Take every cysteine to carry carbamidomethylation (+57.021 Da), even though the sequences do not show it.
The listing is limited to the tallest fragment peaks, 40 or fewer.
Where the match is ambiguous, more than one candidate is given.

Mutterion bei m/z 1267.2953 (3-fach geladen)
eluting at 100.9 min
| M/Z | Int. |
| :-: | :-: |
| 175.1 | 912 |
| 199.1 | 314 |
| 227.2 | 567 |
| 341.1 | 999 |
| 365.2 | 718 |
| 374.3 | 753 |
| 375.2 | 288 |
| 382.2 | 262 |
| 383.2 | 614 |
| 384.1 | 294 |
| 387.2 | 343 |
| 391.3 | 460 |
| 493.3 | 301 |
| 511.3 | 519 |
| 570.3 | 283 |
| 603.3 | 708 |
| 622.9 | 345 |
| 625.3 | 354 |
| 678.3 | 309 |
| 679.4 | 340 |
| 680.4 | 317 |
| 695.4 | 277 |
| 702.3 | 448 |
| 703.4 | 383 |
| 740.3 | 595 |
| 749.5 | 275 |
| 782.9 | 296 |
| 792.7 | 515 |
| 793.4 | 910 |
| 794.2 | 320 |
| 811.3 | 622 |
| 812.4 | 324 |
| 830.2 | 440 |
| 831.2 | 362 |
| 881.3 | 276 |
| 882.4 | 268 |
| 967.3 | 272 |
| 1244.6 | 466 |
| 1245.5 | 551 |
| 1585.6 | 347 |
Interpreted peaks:
- 175.1: y_1
- 374.3: y_3
- 603.3: y_5
- 702.3: y_6
- 1244.6: y_11
- 622.9: y_11²⁺
- 749.5: y_20³⁺
- 383.2: b_4
- 511.3: b_5
- 625.3: b_6
- 740.3: b_7
- 811.3: b_8
- 365.2: b_4-H2O
- 493.3: b_5-H2O
- 881.3: b_9-NH3
- 812.4: b_8 isotope
Candidate peptides: {"[-17.0265]-QIGTQNDASTELNLSHILIALPENPTSEQVNDAQR": "90%"}
Theoretical neutral mass: 3798.8660 Da; Precursor error: -0.5 ppm; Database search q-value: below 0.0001

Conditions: The biological source of the sample is Salmonella phage SPN3US. The proteins had been digested by trypsin. Spectra from Orbitrap Fusion Lumos. Fragment m/z values are accurate only to about 0.5.